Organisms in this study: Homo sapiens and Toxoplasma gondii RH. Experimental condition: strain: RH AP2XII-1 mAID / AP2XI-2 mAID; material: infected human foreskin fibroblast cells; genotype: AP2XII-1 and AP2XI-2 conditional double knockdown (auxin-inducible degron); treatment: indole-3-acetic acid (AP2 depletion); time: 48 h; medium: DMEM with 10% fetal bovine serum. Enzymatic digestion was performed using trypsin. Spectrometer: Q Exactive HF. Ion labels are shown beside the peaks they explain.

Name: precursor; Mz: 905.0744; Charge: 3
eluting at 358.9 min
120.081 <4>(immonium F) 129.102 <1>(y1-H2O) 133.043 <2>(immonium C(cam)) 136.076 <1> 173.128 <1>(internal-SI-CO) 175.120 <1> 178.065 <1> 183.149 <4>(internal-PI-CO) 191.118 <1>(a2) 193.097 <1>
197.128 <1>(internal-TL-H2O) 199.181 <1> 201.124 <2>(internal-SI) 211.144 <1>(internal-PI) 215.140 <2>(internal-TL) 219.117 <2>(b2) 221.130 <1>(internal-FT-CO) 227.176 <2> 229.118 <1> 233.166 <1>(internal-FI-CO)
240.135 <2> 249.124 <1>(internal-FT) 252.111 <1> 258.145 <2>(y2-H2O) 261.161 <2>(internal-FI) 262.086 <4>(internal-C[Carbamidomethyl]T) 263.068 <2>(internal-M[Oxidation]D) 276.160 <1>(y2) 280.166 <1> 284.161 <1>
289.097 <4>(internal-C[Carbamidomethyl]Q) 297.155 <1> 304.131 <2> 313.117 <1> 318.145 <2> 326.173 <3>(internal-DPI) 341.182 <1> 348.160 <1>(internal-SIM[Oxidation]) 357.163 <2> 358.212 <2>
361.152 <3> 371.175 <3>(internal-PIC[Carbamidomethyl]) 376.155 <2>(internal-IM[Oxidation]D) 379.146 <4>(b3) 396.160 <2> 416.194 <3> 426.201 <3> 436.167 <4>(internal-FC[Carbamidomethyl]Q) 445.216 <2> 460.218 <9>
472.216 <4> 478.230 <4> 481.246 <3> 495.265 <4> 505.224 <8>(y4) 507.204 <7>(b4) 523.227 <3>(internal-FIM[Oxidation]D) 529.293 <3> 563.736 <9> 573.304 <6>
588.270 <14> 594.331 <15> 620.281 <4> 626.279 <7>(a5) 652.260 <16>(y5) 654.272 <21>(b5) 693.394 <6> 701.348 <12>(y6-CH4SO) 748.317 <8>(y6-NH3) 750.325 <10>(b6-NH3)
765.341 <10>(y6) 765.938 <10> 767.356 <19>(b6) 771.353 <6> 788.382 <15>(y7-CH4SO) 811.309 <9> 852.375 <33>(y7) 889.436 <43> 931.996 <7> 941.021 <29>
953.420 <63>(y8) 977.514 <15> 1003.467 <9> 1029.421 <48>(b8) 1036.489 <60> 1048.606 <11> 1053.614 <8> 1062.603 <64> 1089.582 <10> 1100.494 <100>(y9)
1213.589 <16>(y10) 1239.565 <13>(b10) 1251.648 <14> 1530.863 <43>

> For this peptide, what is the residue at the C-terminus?
Residue: lysine (K).

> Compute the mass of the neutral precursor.
Using (m/z − 1.00728) × 3, the mass is 2712.201 Da.

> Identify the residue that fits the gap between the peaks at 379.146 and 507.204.
The gap equals 128.058 and corresponds to glutamine (Q), which has a residue mass of 128.059.

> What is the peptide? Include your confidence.
AFC[Carbamidomethyl]QFIM[Oxidation]DPIC[Carbamidomethyl]TLFTSIM[Oxidation]NDEK
Reliability: almost certain, 99%

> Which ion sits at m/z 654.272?
Ion: b5. m/z: 654.272. Corresponds to the first 5 residues (AFCQF), charge 1+.

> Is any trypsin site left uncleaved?
Missed cleavages: none.

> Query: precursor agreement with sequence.
Using the theoretical m/z of 905.0721, one obtains an error of +2.6 ppm.

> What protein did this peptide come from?
Elongation factor 2, putative (BN1205_043820, B6KID3, Toxoplasma gondii), residues 262 to 283.